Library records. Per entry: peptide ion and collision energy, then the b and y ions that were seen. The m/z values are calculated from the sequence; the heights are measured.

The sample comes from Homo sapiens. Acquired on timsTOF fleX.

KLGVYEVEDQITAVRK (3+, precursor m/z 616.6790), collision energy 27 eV
299.208 58 b3
398.276 14 b4
402.282 60 y3
473.319 92 y4
517.264 45 b9++
561.340 51 b5
574.367 82 y5
579.828 100 y10++
581.293 22 b10++
644.349 65 y11++
687.451 47 y6
690.382 27 b6
725.880 87 y12++
789.451 44 b7
803.925 92 y14++
815.510 26 y7
860.467 62 y15++
918.493 56 b8
930.537 50 y8
1033.520 66 b9
1161.579 82 b10

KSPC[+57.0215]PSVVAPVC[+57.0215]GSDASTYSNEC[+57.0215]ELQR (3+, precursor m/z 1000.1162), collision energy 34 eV
545.304 14 y4
641.818 71 b12++
705.335 59 y5
771.358 58 b15++
855.439 28 b8
926.476 58 b9
948.420 54 y7
1035.452 42 y8
1036.936 100 y18++

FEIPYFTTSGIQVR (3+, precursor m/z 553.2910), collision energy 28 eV
402.246 100 y3
572.352 39 y5
634.835 68 y11++
650.318 60 b5
659.383 77 y6
760.431 27 y7
861.479 49 y8